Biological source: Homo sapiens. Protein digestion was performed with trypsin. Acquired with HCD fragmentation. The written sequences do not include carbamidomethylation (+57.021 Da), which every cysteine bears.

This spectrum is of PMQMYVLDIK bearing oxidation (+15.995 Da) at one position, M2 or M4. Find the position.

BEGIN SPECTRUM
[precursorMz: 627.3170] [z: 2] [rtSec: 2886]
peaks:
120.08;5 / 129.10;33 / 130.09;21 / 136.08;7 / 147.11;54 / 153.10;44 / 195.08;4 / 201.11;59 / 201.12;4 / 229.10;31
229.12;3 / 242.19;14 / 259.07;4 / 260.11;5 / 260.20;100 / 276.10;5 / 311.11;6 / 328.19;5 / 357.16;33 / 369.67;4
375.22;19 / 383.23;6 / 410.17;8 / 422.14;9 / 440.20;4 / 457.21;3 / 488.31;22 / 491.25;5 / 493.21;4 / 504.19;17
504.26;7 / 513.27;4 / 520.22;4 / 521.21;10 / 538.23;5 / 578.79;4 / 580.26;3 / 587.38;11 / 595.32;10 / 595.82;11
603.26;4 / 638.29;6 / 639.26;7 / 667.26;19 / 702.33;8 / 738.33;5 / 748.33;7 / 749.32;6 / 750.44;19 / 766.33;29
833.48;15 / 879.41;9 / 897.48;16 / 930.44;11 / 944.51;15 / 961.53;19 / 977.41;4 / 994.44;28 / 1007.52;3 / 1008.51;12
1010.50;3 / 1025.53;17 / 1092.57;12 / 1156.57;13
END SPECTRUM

Position of the modification: M4. Written out: PMQM[Oxidation]YVLDIK. Evidence: b2 at 229.10, b3 at 357.16 and y8 at 1025.53. Fits M4. Does not fit M2.

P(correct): 99%
Peak identities: 147.11 y1 +K, 260.20 y2 +I, 375.22 y3 +D, 488.31 y4 +L, 587.38 y5 +V, 750.44 y6 +Y, 897.48 y7 +M[Oxidation], 1025.53 y8 +Q, 513.27 y8 2+, 1156.57 y9 +M, 578.79 y9 2+, 229.10 b2 +PM, 357.16 b3 +Q, 504.19 b4 +M[Oxidation], 667.26 b5 +Y, 766.33 b6 +V, 879.41 b7 +L, 994.44 b8 +D, 129.10 y1-H2O, 130.09 y1-NH3, 242.19 y2-H2O, 961.53 y8-CH4SO, 1007.52 y8-H2O, 1008.51 y8-NH3, 504.26 y8-H2O 2+, 1092.57 y9-CH4SO, 603.26 b5-CH4SO, 702.33 b6-CH4SO, 930.44 b8-CH4SO, 977.41 b8-NH3, 201.11 a2, 639.26 a5, 595.32 precursor-CH4SO 2+, 201.12 LD-CO internal, 229.12 LD internal, 260.11 MQ internal, 276.10 QM[Oxidation] internal, 311.11 M[Oxidation]Y internal, 328.19 VLD internal, 410.17 M[Oxidation]YV internal, 491.25 YVLD internal, 538.23 QM[Oxidation]YV internal, 136.08 immonium Y, 595.82 precursor-CH4SO 2+ isotope